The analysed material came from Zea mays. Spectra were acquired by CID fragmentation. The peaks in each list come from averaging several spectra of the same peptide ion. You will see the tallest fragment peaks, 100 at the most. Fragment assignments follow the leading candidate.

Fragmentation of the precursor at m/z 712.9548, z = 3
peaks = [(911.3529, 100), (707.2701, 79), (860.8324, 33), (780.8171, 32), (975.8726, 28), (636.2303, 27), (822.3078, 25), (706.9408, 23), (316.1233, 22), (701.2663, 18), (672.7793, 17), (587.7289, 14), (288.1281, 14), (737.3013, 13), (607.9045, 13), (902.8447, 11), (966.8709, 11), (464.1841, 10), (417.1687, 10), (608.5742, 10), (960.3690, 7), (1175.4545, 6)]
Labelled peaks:
y3 +C[Carbamidomethyl]ER: 464.1841
y5 +GD: 636.2303
y6 +W: 822.3078
y9^2 +NTH: 587.7289
y11^2 +AV: 672.7793
y12^2 +E: 737.3013
y13^2 +S: 780.8171
y14^2 +C[Carbamidomethyl]: 860.8324
y15^2 +T: 911.3529
y15^3: 607.9045
y16^2 +E: 975.8726
b2 +WE: 316.1233
b3 +T: 417.1687
y15-NH3^2: 902.8447
y16-H2O^2: 966.8709
a2: 288.1281
precursor-H2O^3: 706.9408
precursor-NH3^3: 707.2701
Sequence: WETC[Carbamidomethyl]SEAVNTHWGDC[Carbamidomethyl]ER
Match confidence: 0.99
Modifications: carbamidomethylation on C4 and carbamidomethylation on C15; Chemical formula: C88H125N27O32S2; Bond coverage: 10 of 16; Residues whose order the peaks leave open: A7-V8, N9-H11, G13-D14, C15-R17